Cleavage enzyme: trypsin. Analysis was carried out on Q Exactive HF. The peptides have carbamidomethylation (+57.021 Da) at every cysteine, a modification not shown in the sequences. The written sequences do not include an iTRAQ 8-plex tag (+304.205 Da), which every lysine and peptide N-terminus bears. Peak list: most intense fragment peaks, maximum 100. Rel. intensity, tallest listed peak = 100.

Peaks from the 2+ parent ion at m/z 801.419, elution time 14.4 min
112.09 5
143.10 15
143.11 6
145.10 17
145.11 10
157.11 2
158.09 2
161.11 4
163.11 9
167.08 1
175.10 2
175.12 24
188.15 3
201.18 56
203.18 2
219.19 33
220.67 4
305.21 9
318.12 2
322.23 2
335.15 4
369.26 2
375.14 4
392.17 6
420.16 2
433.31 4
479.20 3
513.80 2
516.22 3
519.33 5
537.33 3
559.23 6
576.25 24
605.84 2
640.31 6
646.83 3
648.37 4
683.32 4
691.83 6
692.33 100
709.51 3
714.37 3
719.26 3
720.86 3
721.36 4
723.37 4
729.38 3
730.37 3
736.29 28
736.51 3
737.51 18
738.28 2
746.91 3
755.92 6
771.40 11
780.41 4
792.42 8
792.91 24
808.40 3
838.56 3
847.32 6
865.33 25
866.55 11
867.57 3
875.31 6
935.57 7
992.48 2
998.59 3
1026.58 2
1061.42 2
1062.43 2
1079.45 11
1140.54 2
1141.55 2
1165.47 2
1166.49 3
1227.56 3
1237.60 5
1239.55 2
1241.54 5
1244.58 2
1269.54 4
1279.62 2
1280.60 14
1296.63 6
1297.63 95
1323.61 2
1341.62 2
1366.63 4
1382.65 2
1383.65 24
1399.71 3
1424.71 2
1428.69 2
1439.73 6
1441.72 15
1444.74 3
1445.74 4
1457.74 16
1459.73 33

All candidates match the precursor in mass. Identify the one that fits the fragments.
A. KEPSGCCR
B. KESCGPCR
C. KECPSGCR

Choice C (KECPSGCR). Matched fragment ions of the b and y series: 7 for A, 7 for B and 12 for C.

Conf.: near certain, 99%
Fragment assignments: 112.09 [R-NH3 immonium], 157.11 [y1-H2O], 158.09 [y1-NH3], 175.12 [y1], 305.21 [tag ion], 318.12 [y2-NH3], 335.15 [y2], 375.14 [y3-NH3], 392.17 [y3], 479.20 [y4], 559.23 [y5-NH3], 576.25 [y5], 605.84 [b5++], 709.51 [a1], 714.37 [b7++], 719.26 [y6-NH3], 736.29 [y6], 737.51 [b1], 792.42 [parent-H2O++], 792.91 [parent-NH3++], 838.56 [a2], 847.32 [y7-H2O], 865.33 [y7], 866.55 [b2], 998.59 [a3], 1026.58 [b3]